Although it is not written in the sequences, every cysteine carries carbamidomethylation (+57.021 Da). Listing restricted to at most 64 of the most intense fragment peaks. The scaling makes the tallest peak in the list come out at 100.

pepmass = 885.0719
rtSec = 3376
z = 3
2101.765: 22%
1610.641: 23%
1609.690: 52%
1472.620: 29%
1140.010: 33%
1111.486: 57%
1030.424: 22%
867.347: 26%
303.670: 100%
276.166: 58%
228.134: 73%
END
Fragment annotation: 276.166 y2; 867.347 y7; 1030.424 y8; 1472.620 y12; 1609.690 y13; 1111.486 y19^2; 1140.010 y20^2; 228.134 b3
Match: GAVFGPMADVVHNSLQYMTDEDTR (90%)
Mods: none
Error: -0.4 ppm
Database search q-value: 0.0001
Order not fixed by the main ion series: G1-V3, P6-V11, N13-Q16, M18-D22, T23-R24

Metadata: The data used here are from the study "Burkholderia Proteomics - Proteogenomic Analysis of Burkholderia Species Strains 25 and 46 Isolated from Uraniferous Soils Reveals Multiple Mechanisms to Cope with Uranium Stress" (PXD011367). Source species: Burkholderia sp. H5.7(2011). Experimental condition: strain: SRS-46; genome: SAMN08567954; material: cells; treatment: untreated (no uranium); dose: 0 µM uranium; time: 1 day; medium: 4 M medium with 0.04% yeast extract. Enzyme: trypsin. The mass spectrometer used for acquisition was Q Exactive.